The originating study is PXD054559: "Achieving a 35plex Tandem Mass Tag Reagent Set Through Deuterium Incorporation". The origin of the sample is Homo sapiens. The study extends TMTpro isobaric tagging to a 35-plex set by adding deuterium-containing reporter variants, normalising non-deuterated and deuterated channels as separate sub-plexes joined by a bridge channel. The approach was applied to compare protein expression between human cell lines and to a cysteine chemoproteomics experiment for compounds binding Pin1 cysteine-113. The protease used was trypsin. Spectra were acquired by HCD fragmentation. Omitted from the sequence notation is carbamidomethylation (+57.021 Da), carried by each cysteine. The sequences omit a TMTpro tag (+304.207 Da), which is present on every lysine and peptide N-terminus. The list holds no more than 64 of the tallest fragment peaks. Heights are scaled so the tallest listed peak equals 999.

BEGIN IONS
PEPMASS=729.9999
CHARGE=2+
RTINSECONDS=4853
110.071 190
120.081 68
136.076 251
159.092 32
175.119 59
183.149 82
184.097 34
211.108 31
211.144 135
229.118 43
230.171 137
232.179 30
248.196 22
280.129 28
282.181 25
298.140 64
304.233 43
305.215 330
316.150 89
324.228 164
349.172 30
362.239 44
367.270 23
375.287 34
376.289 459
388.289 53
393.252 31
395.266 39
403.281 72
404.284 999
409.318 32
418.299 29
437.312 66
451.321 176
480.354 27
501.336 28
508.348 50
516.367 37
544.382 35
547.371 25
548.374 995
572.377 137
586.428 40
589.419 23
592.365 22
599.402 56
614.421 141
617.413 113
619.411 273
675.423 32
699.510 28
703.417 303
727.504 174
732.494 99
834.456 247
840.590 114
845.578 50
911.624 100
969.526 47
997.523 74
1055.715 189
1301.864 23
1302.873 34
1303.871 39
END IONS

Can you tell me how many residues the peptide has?
Its length is 8 residues.

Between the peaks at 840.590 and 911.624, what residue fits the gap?
The spacing comes out at 71.034. That corresponds to alanine (A), residue mass 71.037.

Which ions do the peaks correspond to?
404.284	b1
548.374	y2
376.289	a1
305.215	whole tag
619.411	y3
1055.715	y7
451.321	y1
727.504	b4
324.228	PLL internal
614.421	b3
211.144	PL internal
840.590	b5
911.624	b6
732.494	y4
183.149	PL-CO internal
437.312	PLLL internal
845.578	y5
508.348	PLLLA internal
586.428	a3
395.266	LLAP internal
699.510	a4
501.336	b2
282.181	LAP internal

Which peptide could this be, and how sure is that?
#1 VPLLLAPK (0.99)

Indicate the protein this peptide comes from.
Leucine-rich repeats and immunoglobulin-like domains protein 1 (LRIG1, Q96JA1), residues 1085 to 1092.

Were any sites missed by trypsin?
No.